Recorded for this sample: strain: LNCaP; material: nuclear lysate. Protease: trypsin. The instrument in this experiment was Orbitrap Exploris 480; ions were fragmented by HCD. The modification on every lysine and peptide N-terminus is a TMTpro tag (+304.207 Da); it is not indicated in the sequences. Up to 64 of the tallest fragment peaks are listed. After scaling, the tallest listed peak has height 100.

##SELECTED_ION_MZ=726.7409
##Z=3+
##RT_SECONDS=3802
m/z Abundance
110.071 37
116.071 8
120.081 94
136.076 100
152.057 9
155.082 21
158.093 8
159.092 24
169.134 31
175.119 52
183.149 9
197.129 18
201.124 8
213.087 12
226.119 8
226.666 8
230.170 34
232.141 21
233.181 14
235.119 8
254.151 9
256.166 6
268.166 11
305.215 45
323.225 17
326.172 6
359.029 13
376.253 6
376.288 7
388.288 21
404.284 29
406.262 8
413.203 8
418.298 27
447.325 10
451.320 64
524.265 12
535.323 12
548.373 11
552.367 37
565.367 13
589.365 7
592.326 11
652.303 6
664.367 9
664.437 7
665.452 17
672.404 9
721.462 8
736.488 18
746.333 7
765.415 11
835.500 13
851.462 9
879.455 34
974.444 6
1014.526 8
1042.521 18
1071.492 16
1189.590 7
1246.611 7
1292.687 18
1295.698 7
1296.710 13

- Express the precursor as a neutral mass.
  Taking the proton mass 1.00728 off the m/z and then multiplying by 3 gives 2177.201 Da.

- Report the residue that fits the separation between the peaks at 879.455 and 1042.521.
  The gap equals 163.066 and corresponds to tyrosine (Y), which has a residue mass of 163.063.

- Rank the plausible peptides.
  VMETNYFGPVALTK [confident]

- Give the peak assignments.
  - F immonium, 120.081
- Y immonium, 136.076
- internal GPV, 254.151
- internal PVA, 268.166
- whole tag, 305.215
- a_1, 376.288
- b_1, 404.284
- y_1, 451.320
- b_2, 535.323
- y_2, 552.367
- b_3, 664.367
- y_3, 665.452
- y_4, 736.488
- b_4, 765.415
- a_5, 851.462
- b_5, 879.455
- a_6, 1014.526
- b_6, 1042.521
- b_7, 1189.590
- b_8, 1246.611

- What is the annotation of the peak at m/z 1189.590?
  The identity of the m/z 1189.590 peak is b_7: the first 7 residues (VMETNYF), charge 1+.